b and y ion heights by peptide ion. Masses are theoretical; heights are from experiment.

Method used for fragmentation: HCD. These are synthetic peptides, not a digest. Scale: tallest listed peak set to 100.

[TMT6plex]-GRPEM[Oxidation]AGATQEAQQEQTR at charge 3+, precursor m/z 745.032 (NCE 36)
175.119 38 y1
222.150 10 b2(2+)
276.167 14 y2
335.198 33 b4(2+)
404.225 38 y3
408.715 10 b5(2+)
443.293 10 b2
472.745 10 b7(2+)
508.263 14 b8(2+)
533.268 29 y4
558.787 14 b9(2+)
622.816 24 b10(2+)
661.326 48 y5
669.388 5 b4
687.338 57 b11(2+)
722.856 24 b12(2+)
786.885 19 b13(2+)
789.385 52 y6
850.915 10 b14(2+)
860.422 100 y7
915.436 10 b15(2+)
989.465 81 y8
1015.519 5 b8
1117.523 48 y9
1218.571 29 y10
1289.608 10 y11
1346.630 14 y12
1417.667 14 y13

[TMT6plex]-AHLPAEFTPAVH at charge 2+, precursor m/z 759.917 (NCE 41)
156.077 98 y1
255.145 16 y2
301.207 31 b1
326.182 3 y3
423.235 12 y4
424.745 23 b6(2+)
438.266 100 b2
498.279 5 b7(2+)
551.350 92 b3
597.329 1 b9(2+)
648.403 3 b4
719.440 9 b5
848.483 21 b6
995.551 7 b7
1096.599 2 b8
1264.689 1 b10

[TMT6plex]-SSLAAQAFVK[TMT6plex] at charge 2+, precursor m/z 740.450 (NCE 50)
317.202 61 b1
376.276 26 y1
404.234 100 b2
475.344 11 y2
517.318 69 b3
588.355 71 b4
622.413 6 y3
659.393 30 b5
693.450 2 y4
787.451 16 b6
858.488 3 b7

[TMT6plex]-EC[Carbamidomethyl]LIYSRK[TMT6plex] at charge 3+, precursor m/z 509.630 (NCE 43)
266.692 4 y2(2+)
310.208 4 y3(2+)
359.213 39 b1
376.276 48 y1
391.740 4 y4(2+)
448.282 4 y5(2+)
504.824 5 y6(2+)
519.243 100 b2
576.308 6 b7(2+)
584.839 17 y7(2+)
619.409 4 y3
632.328 67 b3
745.412 23 b4
782.472 6 y4
895.556 4 y5
908.475 4 b5
995.507 3 b6
1008.640 2 y6

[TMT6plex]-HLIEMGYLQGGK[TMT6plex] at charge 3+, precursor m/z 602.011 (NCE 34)
217.152 5 y2(2+)
240.660 2 b2(2+)
245.663 2 y3(2+)
297.202 5 b3(2+)
309.692 4 y4(2+)
361.724 26 b4(2+)
366.234 2 y5(2+)
367.229 12 b1
376.276 9 y1
427.244 11 b5(2+)
433.297 23 y2
455.755 61 b6(2+)
480.313 20 b2
490.319 100 y3
537.286 6 b7(2+)
593.397 17 b3
593.828 1 b8(2+)
618.377 54 y4
686.368 1 b10(2+)
722.440 24 b4
731.461 14 y5
853.480 9 b5
894.525 1 y6
910.502 47 b6
951.546 3 y7
1073.565 24 b7
1186.649 5 b8

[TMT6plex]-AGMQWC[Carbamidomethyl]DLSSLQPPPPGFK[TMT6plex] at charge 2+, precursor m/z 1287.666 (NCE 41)
301.207 16 b1
358.229 21 b2
376.276 27 y1
489.269 38 b3
523.344 10 y2
580.366 20 y3
617.328 74 b4
677.418 70 y4
774.471 100 y5
803.407 23 b5
871.524 38 y6
963.438 8 b6
968.577 14 y7
1078.465 50 b7
1191.549 8 b8
1278.581 5 b9
1365.613 5 b10